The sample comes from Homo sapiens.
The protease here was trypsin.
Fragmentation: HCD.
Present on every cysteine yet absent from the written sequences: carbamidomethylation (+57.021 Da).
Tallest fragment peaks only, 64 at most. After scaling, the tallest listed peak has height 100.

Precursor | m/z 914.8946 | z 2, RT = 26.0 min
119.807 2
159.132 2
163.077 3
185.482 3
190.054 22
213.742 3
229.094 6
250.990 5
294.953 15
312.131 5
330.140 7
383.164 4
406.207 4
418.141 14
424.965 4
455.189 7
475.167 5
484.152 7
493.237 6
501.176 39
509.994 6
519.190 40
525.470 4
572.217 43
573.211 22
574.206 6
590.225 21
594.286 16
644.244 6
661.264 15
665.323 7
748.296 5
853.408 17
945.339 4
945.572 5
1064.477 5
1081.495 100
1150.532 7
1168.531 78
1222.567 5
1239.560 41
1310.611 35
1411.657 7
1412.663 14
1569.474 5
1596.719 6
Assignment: [+42.0106]-M[+15.9949]NNTAASPMSTATSSSGR [almost certain]
Mods: acetylation on the N-terminus and oxidation on M1
Theoretical neutral mass: 1827.7727 Da
Error: +1.0 ppm
Explained intensity: 81%
Protein match: Transcription initiation protein SPT3 homolog (SUPT3H, O75486)
Protein positions: 1-18
Residues whose order the peaks leave open: P8-M9, S10-T11, S15-R18
Peak assignments:
1081.495: y11
1168.531: y12
572.217: b5-H2O
1239.560: y13
519.190: b4
501.176: b4-H2O
1310.611: y14
190.054: b1
590.225: b5
853.408: y9
594.286: y6
661.264: b6
418.141: b3
330.140: internal-NNT
1411.657: y15
1150.532: y12-H2O
455.189: b4-CH4SO
665.323: y7
229.094: internal-NN
644.244: b6-NH3
493.237: y5
312.131: internal-NNT-H2O
1064.477: y11-NH3
748.296: b7
406.207: y4